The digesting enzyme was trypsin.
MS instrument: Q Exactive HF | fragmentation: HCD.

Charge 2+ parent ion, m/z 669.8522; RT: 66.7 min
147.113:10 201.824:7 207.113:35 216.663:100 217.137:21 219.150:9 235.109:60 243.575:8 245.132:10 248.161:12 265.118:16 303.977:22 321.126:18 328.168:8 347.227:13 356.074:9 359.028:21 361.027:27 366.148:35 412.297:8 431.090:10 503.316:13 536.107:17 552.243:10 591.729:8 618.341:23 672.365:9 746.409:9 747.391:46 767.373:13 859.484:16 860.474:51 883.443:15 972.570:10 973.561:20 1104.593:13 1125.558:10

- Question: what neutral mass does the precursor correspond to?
  The calculation (m/z − 1.00728) × 2 returns 1337.690 Da.

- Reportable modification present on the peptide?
  Yes, record deamidation on N7.

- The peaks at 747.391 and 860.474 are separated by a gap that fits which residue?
  Peak-to-peak difference 113.083; matches leucine or isoleucine (L/I), residue mass 113.084.

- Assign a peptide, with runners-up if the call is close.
  YAMLIEN(deam)GVVTK
Match confidence: very high

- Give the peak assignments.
  y1 (147.11) | y2 (248.16) | y3 (347.23) | y5 (503.32) | y6 (618.34) | y7 (747.39) | y8 (860.47) | y9 (973.56) | y10 (1104.59) | b2 (235.11) | b3 (366.15) | a2 (207.11) | internal-ML-28 (217.14) | internal-ML (245.13)

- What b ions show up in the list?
  b2 and b3.

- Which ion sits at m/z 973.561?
  The peak at m/z 973.561 comes from y9, that is, the last 9 residues (LIENGVVTK), charge 1+.